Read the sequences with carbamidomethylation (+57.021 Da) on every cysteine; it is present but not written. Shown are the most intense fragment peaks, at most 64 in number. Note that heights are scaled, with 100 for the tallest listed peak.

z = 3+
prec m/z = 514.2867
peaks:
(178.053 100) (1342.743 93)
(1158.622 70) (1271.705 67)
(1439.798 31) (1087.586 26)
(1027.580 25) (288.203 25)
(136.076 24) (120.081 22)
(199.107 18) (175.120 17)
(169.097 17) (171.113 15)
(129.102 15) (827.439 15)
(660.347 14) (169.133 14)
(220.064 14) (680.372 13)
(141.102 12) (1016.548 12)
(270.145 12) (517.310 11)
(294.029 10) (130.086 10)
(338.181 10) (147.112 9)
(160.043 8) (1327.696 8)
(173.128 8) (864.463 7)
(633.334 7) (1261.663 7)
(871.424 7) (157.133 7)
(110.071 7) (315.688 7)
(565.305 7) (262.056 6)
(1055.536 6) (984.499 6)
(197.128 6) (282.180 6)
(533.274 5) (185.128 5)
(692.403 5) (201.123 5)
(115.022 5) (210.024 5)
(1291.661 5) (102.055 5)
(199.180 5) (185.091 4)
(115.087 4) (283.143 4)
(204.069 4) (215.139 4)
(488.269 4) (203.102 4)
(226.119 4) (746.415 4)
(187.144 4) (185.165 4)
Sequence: TPALAAGLTDRGEIR
Reliability: near certain
Could also be: none found
Formula: C65H113N21O22; Precursor mass error: +0.9 ppm; Backbone bonds with an ion: 9 of 14; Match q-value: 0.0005; Neutral mass: 1539.838 Da; Stretches of unproven order: G7-D10, R11-E13
Ions assigned: {"1342.743": "y13", "1158.622": "y11", "1271.705": "y12", "1439.798": "y14", "1087.586": "y10", "288.203": "y2", "199.107": "b2", "175.120": "y1", "169.097": "internal PA", "171.113": "a2", "141.102": "internal PA-CO", "1016.548": "y9", "270.145": "b3", "157.133": "internal AL-CO", "315.688": "y5++", "197.128": "internal LT-H2O", "282.180": "internal PAL", "185.128": "internal AL", "102.055": "immonium E", "215.139": "internal LT", "187.144": "internal LT-CO"}

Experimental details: The proteins underwent trypsin digestion. Processing: isotope clusters collapsed and converted to charge 1; other peaks left as measured.